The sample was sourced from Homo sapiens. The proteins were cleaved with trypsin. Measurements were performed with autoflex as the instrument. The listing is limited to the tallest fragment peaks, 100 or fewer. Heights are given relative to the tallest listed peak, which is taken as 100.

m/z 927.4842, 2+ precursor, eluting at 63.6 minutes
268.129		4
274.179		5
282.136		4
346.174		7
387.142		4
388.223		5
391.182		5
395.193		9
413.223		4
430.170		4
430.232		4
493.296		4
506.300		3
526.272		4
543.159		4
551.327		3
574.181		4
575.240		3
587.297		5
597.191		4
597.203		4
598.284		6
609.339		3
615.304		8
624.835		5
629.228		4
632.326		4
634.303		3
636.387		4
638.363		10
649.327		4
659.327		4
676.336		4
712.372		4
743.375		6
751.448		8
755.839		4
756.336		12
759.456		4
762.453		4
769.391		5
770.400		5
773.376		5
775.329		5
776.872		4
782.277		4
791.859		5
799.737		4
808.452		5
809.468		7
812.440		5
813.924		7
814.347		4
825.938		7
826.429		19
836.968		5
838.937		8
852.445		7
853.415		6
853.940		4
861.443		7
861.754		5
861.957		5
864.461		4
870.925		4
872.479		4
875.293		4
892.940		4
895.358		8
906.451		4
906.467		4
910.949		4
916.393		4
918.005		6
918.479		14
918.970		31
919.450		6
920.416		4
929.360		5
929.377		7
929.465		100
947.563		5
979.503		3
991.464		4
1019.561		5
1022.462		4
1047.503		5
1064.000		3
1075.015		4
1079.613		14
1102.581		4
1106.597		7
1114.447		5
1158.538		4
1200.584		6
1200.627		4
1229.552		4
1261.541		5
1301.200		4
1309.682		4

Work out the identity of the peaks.
y4 388.223 | y6 +IH 638.363 | y7 +L 751.448 | y8 +G 808.452 | y11 +GTI 1079.613 | b4 430.232 | b6 +NA 615.304 | b7 +C[Carbamidomethyl] 775.329 | b15^2 769.391 | b16^2 +I 825.938 | b17^2 +A 861.443 | b5-H2O 526.272 | b6-NH3 598.284 | b8-H2O 814.347 | b9-NH3 916.393 | b17-H2O^2 852.445 | parent-H2O^2 918.479 | parent-NH3^2 918.970

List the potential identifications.
QTISNAC[Carbamidomethyl]GTIGLIHAIAN [0.99]

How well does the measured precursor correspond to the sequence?
From the calculated m/z, 927.4805, an error of +3.9 ppm follows.